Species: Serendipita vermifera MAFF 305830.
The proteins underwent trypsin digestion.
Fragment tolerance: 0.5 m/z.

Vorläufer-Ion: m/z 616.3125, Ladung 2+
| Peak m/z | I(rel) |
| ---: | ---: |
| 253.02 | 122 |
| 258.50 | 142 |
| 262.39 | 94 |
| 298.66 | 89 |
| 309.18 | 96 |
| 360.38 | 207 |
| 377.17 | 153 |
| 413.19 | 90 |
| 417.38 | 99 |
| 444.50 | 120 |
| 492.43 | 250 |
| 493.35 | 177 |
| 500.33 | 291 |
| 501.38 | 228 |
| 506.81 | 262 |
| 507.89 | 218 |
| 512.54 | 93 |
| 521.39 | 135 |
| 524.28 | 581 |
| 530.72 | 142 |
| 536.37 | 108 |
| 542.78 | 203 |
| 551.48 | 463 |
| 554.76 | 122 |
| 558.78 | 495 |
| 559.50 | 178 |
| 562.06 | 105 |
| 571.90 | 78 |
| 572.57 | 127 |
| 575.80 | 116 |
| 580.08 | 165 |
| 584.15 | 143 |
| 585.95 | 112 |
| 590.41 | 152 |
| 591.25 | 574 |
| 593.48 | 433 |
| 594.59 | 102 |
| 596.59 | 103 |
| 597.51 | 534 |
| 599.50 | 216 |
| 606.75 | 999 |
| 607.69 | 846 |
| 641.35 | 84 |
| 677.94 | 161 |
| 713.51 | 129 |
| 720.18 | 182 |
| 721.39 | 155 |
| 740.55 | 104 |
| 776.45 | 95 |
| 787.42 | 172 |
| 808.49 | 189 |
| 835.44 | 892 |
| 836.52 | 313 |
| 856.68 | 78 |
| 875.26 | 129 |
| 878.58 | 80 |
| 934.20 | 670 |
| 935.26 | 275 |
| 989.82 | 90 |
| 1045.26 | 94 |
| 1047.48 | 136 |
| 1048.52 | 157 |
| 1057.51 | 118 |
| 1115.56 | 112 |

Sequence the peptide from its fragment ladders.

Neutral mass 1230.610 Da (precursor m/z 616.3125, 2+).

Reading the y ions from the C-terminus, with water plus a proton (19.018) as the start:
y? 377.17: +358.15 = an unresolved gap
y? 492.43: +115.26 = D
y? 591.25: +98.82 = V
y? 720.18: +128.93 = E
y? 835.44: +115.26 = D
y? 934.20: +98.76 = V
y? 1047.48: +113.28 = L/I
What remains between the final y ion and the whole peptide (MH+)? 184.14 = a gap that may be A + L/I, or P + S (this step gives no order)

b series, N-terminal residue first, counted from a proton (1.007):
b? 641.35: +640.34 = an unresolved gap
b? 740.55: +99.20 = V
b? 1057.51: +316.96 = a gap that may be M + W (this step gives no order)
Mass difference, last b ion to MH+ minus H2O: 156.10 = R

From b 1057.51, y 377.17 and the neutral mass: 202.06 = a gap that may be A + M, or D + S, or T + T (this step gives no order)

The steps fix [184.14]LVDEVD[202.06]R, where a mass stands for residues that they leave open. Read L as L or I.

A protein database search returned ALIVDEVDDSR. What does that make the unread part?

- AL: calculated 184.121, observed 184.14
- DS: calculated 202.059, observed 202.06
The whole peptide comes to 1230.609 Da, against 1230.610 measured.

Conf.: 99%
Ion assignments: y(3) (377.17), y(4) (492.43), y(5) (591.25), y(6) (720.18), y(7) (835.44), y(8) (934.20), y(9) (1047.48), y(9)++ (524.28), b(6) (641.35), b(7) (740.55), b(10) (1057.51), y(10)-H2O++ (571.90), y(7) isotope (836.52), y(8) isotope (935.26)